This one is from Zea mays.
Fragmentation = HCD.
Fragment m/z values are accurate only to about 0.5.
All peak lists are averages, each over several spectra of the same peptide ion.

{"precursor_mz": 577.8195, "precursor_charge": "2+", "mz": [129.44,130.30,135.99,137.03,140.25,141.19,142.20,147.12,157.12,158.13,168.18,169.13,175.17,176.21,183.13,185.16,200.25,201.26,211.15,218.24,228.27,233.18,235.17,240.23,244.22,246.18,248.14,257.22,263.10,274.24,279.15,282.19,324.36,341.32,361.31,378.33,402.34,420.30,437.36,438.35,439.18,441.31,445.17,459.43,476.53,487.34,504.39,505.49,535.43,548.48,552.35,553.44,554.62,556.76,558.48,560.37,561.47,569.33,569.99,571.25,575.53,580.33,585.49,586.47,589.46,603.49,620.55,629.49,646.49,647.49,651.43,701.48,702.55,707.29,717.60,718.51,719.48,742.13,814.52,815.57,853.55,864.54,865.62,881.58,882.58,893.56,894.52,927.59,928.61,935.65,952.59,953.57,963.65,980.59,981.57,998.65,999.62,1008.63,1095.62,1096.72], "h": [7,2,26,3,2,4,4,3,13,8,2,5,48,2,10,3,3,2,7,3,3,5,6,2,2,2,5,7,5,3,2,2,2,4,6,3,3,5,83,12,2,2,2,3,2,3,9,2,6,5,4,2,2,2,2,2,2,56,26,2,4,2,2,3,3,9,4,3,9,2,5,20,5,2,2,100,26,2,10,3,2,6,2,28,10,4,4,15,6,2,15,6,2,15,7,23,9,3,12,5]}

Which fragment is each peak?
| m/z | ion |
|---|---|
| 175.17 | y1 |
| 274.24 | y2 |
| 437.36 | y3 |
| 552.35 | y4 |
| 651.43 | y5 |
| 814.52 | y6 |
| 927.59 | y7 |
| 998.65 | y8 |
| 228.27 | b2 |
| 341.32 | b3 |
| 504.39 | b4 |
| 603.49 | b5 |
| 718.51 | b6 |
| 881.58 | b7 |
| 980.59 | b8 |
| 157.12 | y1-H2O |
| 257.22 | y2-NH3 |
| 420.30 | y3-NH3 |
| 211.15 | b2-NH3 |
| 324.36 | b3-NH3 |
| 487.34 | b4-NH3 |
| 585.49 | b5-H2O |
| 586.47 | b5-NH3 |
| 701.48 | b6-NH3 |
| 864.54 | b7-NH3 |
| 963.65 | b8-NH3 |
| 200.25 | a2 |
| 853.55 | a7 |
| 952.59 | a8 |
| 438.35 | y3 isotope |
| 505.49 | b4 isotope |
| 553.44 | y4 isotope |
| 702.55 | b6-NH3 isotope |
| 719.48 | b6 isotope |
| 815.57 | y6 isotope |
| 865.62 | b7-NH3 isotope |
| 882.58 | b7 isotope |
| 928.61 | y7 isotope |
| 999.62 | y8 isotope |

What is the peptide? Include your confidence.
{"RALYVDYVR": "confident, 99%"}

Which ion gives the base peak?
The m/z 718.51 peak is b6, meaning the first 6 residues (RALYVD), charge 1+.